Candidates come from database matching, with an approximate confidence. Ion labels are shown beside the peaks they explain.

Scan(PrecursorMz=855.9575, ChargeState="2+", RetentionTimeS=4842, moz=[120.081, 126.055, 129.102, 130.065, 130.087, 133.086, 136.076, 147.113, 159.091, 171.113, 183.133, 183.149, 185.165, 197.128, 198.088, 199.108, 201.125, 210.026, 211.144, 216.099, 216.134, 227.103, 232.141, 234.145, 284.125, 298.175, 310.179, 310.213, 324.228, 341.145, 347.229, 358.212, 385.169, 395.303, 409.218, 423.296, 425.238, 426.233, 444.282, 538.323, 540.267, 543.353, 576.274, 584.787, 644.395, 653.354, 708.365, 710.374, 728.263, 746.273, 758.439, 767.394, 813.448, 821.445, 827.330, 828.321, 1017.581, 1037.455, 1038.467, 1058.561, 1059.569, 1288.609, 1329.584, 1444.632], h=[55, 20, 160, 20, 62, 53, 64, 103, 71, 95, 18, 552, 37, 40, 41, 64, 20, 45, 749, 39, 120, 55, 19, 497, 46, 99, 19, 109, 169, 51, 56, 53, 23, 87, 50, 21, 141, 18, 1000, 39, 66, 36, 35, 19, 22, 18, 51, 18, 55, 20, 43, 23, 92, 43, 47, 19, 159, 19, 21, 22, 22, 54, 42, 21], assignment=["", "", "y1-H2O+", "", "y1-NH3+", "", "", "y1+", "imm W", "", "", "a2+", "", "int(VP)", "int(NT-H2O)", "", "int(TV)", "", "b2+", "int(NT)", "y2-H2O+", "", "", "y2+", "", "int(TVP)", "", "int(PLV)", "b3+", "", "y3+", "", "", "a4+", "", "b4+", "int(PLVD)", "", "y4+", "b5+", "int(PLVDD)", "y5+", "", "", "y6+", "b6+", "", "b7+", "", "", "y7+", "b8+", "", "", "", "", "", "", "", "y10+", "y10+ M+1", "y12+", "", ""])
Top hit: LPLVDDGGWNTVPISK
Conf.: 0.99
Molecular formula: C78H123N19O24
Calculated mass: 1709.8988 Da
Precursor mass error: +0.9 ppm
Source protein: Eukaryotic translation initiation factor 4 gamma 1 (EIF4G1, Q04637)
Protein's organism: Homo sapiens
Residues whose order the peaks leave open: L1-P2

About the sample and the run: Taxonomy: Homo sapiens. Sample conditions: material: primary macrophages; treatment: uninfected; time: 6 h; extract: phosphopeptide enrichment (iron affinity); method: Q Exactive positive DDA top10 HCD, 110 min gradient. Fragmentation by HCD.